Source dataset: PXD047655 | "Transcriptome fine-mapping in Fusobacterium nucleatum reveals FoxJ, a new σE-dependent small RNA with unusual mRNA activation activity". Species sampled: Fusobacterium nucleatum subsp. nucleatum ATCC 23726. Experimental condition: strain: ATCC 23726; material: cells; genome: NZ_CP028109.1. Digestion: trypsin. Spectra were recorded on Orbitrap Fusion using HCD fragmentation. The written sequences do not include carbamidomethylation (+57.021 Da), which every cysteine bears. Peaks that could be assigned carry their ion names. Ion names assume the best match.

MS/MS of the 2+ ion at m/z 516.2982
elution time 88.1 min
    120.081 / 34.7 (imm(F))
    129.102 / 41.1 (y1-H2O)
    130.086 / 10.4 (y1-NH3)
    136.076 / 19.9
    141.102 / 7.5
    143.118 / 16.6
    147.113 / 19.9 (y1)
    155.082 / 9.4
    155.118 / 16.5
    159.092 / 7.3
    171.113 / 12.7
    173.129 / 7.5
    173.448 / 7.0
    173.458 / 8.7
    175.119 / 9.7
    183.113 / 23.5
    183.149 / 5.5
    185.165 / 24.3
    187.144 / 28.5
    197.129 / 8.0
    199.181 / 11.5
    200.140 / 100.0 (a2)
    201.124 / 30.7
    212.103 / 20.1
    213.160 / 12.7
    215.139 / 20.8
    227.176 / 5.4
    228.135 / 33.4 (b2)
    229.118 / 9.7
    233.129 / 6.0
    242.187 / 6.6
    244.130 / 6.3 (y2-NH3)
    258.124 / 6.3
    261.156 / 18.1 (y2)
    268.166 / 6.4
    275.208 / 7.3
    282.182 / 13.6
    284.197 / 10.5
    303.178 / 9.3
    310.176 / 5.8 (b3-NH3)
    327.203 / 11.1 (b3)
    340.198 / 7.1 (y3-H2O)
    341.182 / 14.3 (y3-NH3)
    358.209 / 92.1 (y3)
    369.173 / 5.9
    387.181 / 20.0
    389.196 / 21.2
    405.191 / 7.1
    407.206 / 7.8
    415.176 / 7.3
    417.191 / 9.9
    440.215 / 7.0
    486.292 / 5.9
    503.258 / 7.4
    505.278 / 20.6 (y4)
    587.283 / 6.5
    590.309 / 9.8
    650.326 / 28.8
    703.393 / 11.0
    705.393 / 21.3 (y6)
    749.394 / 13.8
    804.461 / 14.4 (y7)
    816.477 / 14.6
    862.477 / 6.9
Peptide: NLVSLFPNK
Match probability: 99%
Theoretical neutral mass: 1030.5811 Da | Mass error: +0.7 ppm | Bonds covered: 6 of 8 | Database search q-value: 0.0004 | Organism: Fusobacterium nucleatum | Order taken from the database: N1-L2, S4-L5